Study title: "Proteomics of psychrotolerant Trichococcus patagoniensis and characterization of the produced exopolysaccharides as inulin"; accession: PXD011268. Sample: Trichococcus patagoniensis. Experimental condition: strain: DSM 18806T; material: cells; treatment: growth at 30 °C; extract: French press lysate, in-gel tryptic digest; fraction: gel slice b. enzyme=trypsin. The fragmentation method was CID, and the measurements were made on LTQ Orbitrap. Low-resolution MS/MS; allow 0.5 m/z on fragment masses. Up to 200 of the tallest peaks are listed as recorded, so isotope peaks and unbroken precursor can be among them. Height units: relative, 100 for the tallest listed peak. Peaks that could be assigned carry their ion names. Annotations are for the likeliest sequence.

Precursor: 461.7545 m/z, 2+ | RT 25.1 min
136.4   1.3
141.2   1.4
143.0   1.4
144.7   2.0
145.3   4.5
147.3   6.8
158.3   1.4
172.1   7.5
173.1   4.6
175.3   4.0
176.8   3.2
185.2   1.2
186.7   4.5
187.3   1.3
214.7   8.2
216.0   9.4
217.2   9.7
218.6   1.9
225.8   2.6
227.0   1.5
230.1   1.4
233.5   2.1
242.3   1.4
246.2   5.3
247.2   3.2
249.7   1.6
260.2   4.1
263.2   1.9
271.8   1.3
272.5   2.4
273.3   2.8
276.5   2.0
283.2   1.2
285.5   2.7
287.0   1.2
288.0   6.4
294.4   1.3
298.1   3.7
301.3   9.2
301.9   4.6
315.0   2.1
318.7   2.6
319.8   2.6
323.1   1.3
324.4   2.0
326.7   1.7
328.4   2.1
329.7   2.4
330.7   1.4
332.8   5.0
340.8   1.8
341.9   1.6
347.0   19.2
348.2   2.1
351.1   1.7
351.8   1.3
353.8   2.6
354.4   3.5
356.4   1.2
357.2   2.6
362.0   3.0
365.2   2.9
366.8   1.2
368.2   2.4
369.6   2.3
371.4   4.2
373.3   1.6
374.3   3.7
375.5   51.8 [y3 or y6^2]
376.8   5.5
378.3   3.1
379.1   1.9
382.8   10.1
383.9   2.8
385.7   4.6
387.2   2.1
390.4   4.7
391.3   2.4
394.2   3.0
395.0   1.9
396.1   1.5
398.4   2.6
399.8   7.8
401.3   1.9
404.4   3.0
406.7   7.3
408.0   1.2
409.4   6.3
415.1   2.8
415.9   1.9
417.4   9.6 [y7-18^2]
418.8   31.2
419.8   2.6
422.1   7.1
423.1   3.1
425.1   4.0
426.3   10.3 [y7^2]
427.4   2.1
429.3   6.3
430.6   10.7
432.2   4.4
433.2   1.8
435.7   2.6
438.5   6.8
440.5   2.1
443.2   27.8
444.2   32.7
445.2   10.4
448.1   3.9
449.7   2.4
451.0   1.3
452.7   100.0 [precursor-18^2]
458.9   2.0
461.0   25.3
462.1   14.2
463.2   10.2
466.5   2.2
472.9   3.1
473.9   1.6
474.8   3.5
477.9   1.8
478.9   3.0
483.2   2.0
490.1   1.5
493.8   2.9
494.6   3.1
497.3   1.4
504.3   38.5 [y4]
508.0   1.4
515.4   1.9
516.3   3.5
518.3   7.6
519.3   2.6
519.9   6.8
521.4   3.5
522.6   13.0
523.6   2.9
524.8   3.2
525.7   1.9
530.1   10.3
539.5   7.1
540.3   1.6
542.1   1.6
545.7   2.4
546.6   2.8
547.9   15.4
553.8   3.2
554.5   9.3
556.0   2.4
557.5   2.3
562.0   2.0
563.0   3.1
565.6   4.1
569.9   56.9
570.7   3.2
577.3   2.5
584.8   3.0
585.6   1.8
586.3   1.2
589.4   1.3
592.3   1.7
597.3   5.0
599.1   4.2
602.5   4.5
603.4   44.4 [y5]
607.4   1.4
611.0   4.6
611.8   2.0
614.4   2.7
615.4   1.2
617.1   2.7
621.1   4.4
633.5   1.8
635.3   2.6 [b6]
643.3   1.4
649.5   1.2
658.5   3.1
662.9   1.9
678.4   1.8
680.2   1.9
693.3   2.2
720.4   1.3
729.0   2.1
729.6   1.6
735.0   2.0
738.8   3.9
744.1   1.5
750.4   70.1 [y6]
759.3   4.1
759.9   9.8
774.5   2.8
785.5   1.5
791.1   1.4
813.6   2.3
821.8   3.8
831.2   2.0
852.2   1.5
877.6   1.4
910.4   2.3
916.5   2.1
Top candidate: ATFVESIR, probability 0.99
Chemical formula: C41H67N11O13; Monoisotopic mass: 921.4920 Da; Cleavages seen: 5 of 7; From protein: 6-phosphogluconate dehydrogenase, decarboxylating (C8U37_10721, A0A2T5ILF1); Protein's organism: Trichococcus patagoniensis; Precursor neutral mass: 921.494 Da